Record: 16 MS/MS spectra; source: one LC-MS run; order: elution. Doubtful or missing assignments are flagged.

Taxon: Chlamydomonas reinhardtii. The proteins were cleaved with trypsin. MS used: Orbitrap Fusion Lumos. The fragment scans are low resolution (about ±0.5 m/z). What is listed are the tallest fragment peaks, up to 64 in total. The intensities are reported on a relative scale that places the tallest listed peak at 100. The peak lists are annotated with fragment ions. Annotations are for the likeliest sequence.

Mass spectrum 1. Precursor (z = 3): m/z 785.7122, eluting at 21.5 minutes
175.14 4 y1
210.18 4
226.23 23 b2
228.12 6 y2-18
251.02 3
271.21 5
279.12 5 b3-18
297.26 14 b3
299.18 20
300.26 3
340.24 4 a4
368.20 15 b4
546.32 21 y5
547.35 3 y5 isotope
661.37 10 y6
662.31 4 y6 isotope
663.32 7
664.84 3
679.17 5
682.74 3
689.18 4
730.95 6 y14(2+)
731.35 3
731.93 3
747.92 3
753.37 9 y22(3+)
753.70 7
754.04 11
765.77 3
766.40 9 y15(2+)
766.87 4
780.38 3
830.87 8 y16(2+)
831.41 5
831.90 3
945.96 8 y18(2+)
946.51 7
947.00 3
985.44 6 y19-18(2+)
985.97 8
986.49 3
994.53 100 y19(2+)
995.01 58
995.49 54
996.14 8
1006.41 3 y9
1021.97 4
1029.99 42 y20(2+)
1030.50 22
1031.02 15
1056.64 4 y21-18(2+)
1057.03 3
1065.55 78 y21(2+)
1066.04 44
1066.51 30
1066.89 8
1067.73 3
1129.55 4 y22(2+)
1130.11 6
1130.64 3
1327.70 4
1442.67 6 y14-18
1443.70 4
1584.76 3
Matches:
* PKAAPTEEAGPSGRTEDDTAQAR [99%]
Error: +2.1 ppm
Bonds covered: 12 of 22
Protein's organism: Chlamydomonas reinhardtii
Order not fixed by the main ion series: T6-E7, G10-R14, T15-D17, T19-A22

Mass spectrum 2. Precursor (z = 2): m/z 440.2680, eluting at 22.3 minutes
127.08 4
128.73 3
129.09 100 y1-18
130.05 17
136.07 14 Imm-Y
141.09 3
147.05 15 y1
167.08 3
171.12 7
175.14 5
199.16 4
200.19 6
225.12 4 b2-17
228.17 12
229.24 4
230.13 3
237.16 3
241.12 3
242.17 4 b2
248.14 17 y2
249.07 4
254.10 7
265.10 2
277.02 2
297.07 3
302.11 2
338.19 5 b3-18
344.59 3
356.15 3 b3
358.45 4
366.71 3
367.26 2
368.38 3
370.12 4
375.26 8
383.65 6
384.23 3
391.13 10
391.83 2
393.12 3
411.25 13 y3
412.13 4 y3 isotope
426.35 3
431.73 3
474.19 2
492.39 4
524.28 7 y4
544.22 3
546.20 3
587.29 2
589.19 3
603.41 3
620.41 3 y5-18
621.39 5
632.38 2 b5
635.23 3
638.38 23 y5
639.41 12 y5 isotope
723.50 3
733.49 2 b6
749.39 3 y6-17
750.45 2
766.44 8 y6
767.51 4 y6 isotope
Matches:
* LKNLYTK [95%]
Error: -1.3 ppm
Bonds covered: 6 of 6
Protein's organism: Chlamydomonas reinhardtii
Order not fixed by the main ion series: none

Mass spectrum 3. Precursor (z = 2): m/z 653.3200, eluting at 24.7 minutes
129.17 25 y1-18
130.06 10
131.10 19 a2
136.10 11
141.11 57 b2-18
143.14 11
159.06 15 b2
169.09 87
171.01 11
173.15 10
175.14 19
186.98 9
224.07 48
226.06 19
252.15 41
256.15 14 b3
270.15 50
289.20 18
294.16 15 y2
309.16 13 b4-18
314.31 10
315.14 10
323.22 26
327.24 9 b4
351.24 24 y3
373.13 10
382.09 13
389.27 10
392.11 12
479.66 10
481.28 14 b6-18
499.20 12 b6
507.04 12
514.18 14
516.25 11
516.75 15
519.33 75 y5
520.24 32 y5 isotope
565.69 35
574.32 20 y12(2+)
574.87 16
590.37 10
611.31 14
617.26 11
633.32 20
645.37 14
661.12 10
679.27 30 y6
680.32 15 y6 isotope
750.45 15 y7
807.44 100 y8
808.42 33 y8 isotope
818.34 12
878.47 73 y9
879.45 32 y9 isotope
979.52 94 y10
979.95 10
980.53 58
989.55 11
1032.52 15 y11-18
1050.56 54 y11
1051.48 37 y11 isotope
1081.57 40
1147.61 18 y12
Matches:
* SAPATAGAC[+57.0215]PAGFK [90%]
Error: +5.5 ppm
Bonds covered: 10 of 13
Protein's organism: Chlamydomonas reinhardtii
Order not fixed by the main ion series: S1-A2, P10-A11, F13-K14

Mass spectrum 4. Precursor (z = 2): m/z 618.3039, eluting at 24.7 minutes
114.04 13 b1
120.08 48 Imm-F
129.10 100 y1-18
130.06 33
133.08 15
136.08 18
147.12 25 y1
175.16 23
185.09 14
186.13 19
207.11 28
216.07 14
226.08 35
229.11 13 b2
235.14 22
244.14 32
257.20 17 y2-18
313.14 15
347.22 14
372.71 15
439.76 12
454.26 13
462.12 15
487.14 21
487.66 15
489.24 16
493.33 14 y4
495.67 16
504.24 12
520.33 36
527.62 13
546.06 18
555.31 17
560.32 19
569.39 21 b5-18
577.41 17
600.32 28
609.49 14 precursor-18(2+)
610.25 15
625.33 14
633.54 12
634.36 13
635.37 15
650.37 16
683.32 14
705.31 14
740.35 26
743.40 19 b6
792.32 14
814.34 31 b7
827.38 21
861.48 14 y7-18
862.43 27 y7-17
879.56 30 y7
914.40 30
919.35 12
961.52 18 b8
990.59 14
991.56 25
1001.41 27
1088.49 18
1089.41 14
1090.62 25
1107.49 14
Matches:
* [+42.0106]-ADQTERAFQK [90%]
Error: -0.8 ppm
Bonds covered: 7 of 9
Protein's organism: Chlamydomonas reinhardtii
Order not fixed by the main ion series: T4-R6

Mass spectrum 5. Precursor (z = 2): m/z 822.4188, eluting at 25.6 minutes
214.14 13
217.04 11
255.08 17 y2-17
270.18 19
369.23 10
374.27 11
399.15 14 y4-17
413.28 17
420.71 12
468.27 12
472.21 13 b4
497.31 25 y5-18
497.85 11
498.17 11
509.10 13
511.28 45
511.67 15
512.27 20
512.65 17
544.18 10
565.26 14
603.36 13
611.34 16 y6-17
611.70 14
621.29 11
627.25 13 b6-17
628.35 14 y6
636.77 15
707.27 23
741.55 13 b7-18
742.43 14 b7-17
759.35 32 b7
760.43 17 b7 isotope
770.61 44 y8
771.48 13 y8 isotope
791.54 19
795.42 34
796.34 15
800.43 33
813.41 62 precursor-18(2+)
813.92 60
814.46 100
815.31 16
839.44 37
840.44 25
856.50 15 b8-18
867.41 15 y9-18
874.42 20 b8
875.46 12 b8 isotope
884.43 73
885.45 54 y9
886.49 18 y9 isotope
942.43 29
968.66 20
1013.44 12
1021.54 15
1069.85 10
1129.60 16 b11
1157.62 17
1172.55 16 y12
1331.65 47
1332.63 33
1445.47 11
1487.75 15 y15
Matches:
* RSEVTADDAALVSGPR [90%]
Error: -2.7 ppm
Bonds covered: 6 of 15
Protein's organism: Chlamydomonas reinhardtii
Order not fixed by the main ion series: S2-V4, T5-D7, V12-R16

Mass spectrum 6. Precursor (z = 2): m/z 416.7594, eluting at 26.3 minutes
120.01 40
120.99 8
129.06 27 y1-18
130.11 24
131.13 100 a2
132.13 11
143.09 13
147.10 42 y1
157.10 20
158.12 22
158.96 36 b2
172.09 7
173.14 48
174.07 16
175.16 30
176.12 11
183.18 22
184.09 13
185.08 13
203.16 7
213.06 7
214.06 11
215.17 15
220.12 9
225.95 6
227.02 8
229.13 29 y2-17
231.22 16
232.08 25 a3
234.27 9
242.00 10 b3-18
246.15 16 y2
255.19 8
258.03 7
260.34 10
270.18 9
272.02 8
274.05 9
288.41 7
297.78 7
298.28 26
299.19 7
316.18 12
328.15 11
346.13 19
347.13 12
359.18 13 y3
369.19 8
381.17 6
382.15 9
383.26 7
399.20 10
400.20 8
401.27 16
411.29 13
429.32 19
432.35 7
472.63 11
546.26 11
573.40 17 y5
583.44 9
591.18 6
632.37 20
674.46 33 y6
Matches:
* SATTLLVK [85%]
Error: -2.8 ppm
Bonds covered: 5 of 7
Protein's organism: Chlamydomonas reinhardtii
Order not fixed by the main ion series: S1-A2, T4-L5

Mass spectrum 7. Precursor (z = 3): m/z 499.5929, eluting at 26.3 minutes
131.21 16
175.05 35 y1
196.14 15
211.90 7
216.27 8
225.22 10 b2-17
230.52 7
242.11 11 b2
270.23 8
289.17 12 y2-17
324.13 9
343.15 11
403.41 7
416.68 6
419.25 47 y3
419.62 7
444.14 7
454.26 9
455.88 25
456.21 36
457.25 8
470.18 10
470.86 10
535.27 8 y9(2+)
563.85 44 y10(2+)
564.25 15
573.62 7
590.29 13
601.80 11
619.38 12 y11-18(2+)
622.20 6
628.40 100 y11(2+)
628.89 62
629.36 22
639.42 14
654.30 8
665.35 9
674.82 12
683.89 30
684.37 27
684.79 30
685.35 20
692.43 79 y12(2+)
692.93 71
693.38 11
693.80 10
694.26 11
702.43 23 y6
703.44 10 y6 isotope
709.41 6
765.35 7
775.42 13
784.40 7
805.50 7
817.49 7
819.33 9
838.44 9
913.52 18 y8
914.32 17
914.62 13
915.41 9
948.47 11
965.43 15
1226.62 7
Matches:
* IQEGRPNPADLMR [98%]
Error: +0.2 ppm
Bonds covered: 8 of 12
Protein's organism: Chlamydomonas reinhardtii
Order not fixed by the main ion series: P6-N7, P8-D10, L11-M12

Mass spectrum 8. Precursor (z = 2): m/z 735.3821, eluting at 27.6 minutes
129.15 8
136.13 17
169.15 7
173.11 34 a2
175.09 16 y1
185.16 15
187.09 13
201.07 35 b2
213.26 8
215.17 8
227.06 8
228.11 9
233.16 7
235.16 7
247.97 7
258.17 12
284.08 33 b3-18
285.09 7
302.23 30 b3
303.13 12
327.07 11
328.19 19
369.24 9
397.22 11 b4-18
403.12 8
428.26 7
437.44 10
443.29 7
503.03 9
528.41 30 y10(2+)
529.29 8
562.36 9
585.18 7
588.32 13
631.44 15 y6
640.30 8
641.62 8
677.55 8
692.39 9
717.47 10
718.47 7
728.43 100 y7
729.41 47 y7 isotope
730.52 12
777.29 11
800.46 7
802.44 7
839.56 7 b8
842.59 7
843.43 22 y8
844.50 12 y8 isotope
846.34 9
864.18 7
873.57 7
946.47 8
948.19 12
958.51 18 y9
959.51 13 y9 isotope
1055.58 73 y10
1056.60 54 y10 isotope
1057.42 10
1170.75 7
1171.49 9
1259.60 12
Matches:
* TVTLPDDPTGAVQR [99%]
Error: -1.7 ppm
Bonds covered: 8 of 13
Order not fixed by the main ion series: T1-V2, T9-Q13

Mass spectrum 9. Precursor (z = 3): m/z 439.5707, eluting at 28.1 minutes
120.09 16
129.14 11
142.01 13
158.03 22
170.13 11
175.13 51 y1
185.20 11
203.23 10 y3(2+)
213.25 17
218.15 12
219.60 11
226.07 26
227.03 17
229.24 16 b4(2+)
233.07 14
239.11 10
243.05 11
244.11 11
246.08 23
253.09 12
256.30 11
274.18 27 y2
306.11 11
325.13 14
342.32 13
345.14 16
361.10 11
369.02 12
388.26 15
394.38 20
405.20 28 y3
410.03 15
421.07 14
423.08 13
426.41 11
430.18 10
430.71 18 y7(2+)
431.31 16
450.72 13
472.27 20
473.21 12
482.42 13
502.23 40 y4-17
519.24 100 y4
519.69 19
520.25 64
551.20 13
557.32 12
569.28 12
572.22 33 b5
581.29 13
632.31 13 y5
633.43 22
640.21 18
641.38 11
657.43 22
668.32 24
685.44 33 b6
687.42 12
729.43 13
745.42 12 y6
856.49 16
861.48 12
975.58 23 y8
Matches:
* VNKDDLINMVR [98%]
Error: -1.2 ppm
Bonds covered: 8 of 10
Protein's organism: Chlamydomonas reinhardtii
Order not fixed by the main ion series: V1-K3

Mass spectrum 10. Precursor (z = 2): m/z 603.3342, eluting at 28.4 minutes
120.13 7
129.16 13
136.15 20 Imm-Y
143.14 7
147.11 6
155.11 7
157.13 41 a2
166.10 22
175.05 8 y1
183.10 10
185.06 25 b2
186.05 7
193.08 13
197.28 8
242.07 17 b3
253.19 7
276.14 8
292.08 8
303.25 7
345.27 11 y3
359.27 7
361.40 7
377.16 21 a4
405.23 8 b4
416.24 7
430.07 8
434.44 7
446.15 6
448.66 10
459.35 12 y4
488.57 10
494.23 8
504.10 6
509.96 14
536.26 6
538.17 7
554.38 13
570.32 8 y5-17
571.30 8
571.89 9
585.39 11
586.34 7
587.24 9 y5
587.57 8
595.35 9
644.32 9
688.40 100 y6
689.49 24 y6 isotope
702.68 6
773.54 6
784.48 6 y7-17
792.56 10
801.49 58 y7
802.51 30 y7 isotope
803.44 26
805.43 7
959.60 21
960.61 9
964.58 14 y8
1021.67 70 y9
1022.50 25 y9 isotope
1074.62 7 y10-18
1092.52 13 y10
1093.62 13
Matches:
* LAGYLTQNLGR [99%]
Error: -2.1 ppm
Bonds covered: 9 of 10
Protein's organism: Chlamydomonas reinhardtii
Order not fixed by the main ion series: L9-G10

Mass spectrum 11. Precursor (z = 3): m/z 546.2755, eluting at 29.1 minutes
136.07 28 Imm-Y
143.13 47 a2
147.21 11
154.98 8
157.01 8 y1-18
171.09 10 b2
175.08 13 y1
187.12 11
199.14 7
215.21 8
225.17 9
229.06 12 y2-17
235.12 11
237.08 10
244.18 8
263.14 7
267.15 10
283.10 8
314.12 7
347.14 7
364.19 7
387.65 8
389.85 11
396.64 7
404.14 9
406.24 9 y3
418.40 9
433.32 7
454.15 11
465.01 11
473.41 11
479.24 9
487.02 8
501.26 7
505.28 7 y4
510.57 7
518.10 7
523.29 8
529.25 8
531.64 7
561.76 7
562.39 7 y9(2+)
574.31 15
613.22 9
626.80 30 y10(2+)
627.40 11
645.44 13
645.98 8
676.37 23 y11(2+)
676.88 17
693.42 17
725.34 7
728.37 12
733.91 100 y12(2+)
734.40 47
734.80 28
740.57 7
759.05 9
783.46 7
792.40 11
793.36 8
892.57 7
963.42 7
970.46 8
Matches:
* AVDVERLDAYVC[+57.0215]AR [99%]
Error: +0.5 ppm
Bonds covered: 7 of 13
Protein's organism: Chlamydomonas reinhardtii
Order not fixed by the main ion series: A1-V2, R6-Y10, C12-A13

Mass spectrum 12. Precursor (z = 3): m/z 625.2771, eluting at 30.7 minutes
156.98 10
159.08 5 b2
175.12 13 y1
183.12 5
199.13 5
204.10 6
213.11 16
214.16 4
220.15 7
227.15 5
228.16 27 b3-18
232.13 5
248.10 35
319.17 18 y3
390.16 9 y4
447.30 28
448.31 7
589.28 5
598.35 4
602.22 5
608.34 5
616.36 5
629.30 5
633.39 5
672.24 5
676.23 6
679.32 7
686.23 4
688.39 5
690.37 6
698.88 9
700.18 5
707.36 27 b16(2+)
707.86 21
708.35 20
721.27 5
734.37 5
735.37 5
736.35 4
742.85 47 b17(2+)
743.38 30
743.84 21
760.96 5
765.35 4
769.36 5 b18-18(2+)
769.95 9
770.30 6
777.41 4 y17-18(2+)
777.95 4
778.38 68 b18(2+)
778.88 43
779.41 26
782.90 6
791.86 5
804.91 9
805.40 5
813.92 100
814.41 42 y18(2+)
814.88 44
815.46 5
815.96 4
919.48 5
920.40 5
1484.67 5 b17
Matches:
* GTSGGMSTGAGMLSM[+15.9949]AAAGSR [65%]
* GTSGGMSTGAGM[+15.9949]LSMAAAGSR [15%]
* GTSGGM[+15.9949]STGAGMLSMAAAGSR [10%]
The fragments leave the site open.
Protein's organism: Chlamydomonas reinhardtii

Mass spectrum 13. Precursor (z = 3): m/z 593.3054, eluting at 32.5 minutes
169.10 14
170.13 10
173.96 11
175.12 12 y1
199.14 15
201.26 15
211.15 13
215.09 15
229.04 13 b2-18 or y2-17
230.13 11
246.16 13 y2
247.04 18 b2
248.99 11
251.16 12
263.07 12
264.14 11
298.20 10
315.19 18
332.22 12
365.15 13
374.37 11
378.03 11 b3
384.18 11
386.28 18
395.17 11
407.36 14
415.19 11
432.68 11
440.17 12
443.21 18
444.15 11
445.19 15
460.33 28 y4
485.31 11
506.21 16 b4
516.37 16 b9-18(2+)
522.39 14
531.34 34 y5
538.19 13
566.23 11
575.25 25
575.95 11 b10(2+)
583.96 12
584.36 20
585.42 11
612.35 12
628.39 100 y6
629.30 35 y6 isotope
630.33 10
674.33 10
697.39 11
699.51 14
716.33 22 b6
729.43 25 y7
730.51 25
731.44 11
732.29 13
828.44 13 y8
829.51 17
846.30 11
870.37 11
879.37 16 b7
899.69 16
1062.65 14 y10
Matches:
* MDMQPIYAVTPATLAR [99%]
Error: +2.3 ppm
Bonds covered: 12 of 15
Protein's organism: Chlamydomonas reinhardtii
Order not fixed by the main ion series: M1-D2, P5-I6, T13-L14

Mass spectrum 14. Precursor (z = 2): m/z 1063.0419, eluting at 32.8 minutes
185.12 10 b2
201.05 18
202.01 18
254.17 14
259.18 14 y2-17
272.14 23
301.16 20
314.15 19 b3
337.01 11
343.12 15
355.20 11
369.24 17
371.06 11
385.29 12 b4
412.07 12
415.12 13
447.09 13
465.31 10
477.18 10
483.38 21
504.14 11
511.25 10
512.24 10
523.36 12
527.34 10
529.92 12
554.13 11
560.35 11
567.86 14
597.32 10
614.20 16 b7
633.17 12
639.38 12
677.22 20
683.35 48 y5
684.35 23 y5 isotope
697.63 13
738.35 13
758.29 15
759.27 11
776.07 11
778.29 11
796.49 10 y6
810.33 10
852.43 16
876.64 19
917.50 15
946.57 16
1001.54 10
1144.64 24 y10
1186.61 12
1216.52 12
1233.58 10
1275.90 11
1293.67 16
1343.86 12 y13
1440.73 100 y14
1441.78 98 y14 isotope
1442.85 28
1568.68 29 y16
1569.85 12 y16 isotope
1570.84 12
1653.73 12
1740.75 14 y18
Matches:
* IAEAATGAPGAAGSGFIPYFTR [90%]
Error: +2.5 ppm
Bonds covered: 10 of 21
Protein's organism: Chlamydomonas reinhardtii
Order not fixed by the main ion series: I1-A2, A5-T6, G10-A12, G13-F16, P18-R22

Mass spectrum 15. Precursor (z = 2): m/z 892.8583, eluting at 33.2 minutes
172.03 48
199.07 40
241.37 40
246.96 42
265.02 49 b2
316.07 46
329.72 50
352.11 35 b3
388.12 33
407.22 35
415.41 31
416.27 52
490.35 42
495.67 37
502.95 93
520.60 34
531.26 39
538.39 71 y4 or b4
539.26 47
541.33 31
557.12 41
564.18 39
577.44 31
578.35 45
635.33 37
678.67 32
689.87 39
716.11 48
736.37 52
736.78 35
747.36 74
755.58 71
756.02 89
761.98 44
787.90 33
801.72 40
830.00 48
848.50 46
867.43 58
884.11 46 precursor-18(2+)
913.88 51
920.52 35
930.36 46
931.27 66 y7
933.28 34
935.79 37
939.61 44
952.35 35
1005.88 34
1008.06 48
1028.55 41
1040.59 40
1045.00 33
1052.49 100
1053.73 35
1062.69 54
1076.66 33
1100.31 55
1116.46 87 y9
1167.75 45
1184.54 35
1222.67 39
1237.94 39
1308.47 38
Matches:
* YTSWMNAM[+15.9949]MDSFER [50%]
* YTSWMNAMM[+15.9949]DSFER [35%]
The fragments leave the site open.

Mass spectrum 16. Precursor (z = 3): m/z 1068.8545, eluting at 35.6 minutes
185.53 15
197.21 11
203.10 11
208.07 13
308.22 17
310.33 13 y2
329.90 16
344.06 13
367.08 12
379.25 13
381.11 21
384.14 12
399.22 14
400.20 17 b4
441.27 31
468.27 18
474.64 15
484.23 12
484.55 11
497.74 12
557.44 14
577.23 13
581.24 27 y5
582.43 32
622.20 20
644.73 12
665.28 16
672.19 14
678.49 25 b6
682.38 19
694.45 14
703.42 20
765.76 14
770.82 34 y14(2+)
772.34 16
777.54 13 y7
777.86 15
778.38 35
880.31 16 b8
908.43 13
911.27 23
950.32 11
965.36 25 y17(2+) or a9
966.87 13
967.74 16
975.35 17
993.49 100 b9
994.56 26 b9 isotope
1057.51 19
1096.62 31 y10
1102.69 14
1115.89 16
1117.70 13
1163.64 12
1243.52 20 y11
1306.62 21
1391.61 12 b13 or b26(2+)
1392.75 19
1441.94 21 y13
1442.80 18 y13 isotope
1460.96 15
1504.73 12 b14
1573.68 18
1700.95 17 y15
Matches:
* AGDRYDTTIPSVDIC[+57.0215]VPTFGFDPVTGIYK [99%]
Error: -2.1 ppm
Bonds covered: 12 of 28
Protein's organism: Chlamydomonas reinhardtii
Order not fixed by the main ion series: A1-R4, Y5-D6, P10-I14, P17-T18, G20-D22, P23-V24, T25-I27, Y28-K29